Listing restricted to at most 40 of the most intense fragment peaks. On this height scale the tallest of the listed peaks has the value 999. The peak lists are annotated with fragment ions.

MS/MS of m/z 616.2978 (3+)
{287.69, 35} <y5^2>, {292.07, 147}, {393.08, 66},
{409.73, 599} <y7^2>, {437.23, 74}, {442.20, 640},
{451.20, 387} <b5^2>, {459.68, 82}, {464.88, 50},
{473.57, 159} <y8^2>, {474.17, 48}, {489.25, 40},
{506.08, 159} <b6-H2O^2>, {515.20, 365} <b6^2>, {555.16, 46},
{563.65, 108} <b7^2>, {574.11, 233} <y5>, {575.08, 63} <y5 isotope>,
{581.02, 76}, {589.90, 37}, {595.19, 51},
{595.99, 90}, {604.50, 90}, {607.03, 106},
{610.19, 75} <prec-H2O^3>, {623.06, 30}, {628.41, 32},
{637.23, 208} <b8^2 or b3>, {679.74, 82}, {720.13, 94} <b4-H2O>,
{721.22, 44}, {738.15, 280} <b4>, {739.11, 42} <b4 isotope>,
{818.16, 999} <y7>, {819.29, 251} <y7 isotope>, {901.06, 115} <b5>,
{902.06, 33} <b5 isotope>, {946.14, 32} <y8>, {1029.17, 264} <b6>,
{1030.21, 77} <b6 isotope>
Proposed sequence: [TMT6plex]-DYETYQPFPNSTR (99%)
Elemental formula: C80[13C]4H120N19[15N]O27
Protein match: Catenin delta-2 (Ctnnd2, O35927)
Position in protein: 1175-1187
Protein's organism: Mus musculus
Residues the ladder does not order: D1-T4, P9-R13

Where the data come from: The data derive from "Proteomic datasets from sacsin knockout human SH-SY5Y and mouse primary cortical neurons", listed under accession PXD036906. The sample analysed here came from Mus musculus. Digestion enzyme: trypsin. MS2 fragmentation method: CID. Fragment m/z values are accurate only to about 0.5.